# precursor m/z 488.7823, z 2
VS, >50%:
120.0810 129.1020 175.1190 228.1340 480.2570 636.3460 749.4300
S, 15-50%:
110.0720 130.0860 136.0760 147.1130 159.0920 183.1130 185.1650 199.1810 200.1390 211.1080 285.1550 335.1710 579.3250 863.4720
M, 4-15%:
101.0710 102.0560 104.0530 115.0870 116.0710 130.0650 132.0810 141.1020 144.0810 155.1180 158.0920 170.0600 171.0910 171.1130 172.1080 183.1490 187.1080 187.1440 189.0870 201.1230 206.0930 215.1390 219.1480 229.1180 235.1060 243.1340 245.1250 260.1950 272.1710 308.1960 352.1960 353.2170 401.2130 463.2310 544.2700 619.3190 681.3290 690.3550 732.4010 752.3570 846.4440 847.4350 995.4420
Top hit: INLGVGAYR(+14.02)
Reliability: very low
Neutral mass: 975.550 Da
Annotated peaks:
ion	m/z
imm. Y	136.0760
internal LG	171.1130
y1-17	172.1080
a2	200.1390
b2-17	211.1080
b2	228.1340
internal AY	235.1060
internal NLG	285.1550
y2-17	335.1710
y2	352.1960
y4-17	463.2310
y4	480.2570
y5	579.3250
y6-17	619.3190
y6	636.3460
y7-17	732.4010
y7	749.4300
y8-17	846.4440
y8	863.4720

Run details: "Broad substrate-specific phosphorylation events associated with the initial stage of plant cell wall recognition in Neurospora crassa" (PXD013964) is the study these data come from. Sample source (organism): Neurospora crassa. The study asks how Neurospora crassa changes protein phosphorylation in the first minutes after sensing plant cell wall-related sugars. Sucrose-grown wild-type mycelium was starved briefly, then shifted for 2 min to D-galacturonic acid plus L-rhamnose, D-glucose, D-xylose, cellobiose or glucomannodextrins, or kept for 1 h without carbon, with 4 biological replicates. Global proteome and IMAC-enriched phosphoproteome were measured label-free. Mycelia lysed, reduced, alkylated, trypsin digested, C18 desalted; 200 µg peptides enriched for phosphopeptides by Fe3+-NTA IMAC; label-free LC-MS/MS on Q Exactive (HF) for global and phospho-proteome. Experimental condition: strain: FGSC 2489; genotype: wild type; medium: Vogel's salts, pre-grown on 2% sucrose; treatment: glucomannodextrins; dose: 2 mM; time: 2 minute. The protease used was trypsin.